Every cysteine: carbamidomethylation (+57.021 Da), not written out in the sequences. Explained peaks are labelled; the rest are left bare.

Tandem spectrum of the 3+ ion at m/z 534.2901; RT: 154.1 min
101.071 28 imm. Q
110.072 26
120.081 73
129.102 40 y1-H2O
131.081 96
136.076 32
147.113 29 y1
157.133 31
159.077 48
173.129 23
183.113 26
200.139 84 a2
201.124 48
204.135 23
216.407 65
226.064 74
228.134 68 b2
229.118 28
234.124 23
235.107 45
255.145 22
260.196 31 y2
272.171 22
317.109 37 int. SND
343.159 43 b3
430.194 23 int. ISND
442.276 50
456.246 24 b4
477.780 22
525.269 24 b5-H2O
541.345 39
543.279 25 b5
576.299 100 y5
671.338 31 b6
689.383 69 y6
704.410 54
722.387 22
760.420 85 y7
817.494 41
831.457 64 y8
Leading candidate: NLDLSQVAAISNDLK (confidence 99%)
Molecular formula: C68H117N19O25 | Monoisotopic mass: 1599.8468 Da | Error: +1.0 ppm | Share of listed intensity explained: 46% | Peptide ends: one end was not made by the enzyme | Order not fixed by the main ion series: N1-L2, S11-D13

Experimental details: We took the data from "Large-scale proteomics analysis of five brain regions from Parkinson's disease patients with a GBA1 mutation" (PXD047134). The sample material stems from Homo sapiens. Tissue lysed in 5% SDS, S-Trap digestion with trypsin, nanoUPLC C18 (T3 HSS) 150 min gradient, Q Exactive HFX, data-dependent acquisition Top20. Digestion protease: trypsin. Ions fragmented via HCD.